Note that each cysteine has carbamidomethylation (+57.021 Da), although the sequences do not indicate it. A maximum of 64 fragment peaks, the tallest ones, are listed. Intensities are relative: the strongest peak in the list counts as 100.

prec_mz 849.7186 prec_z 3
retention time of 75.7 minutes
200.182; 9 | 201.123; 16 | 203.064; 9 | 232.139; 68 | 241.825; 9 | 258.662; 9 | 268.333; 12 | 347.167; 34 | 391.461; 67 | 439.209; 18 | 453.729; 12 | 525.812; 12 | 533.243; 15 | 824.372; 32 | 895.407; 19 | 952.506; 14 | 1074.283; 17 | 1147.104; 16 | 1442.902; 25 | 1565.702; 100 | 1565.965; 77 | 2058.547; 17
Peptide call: SLDSTDVFILDM(+15.99)GNQAYQWN(+0.98)GR
Est. probability: 90%
Molecular formula: C110H163N29O39S
Calculated monoisotopic mass: 2546.1384 Da
Mass error: -1.7 ppm
Bond coverage: 6 of 21
Species: Schistosoma mansoni
Residues whose order the peaks leave open: S1-L2, D3-Q15, Y17-Q18, G21-R22
Annotated peaks: 201.12 [b2] | 232.14 [y2] | 347.17 [y3] | 533.24 [y4] | 824.37 [y6] | 895.41 [y7]

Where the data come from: The specimen is from Schistosoma mansoni. The sample: material: esophageal fragment of adult worm; time: adult, 45 days after mouse infection. The protease used was trypsin. The data come from Q Exactive HF.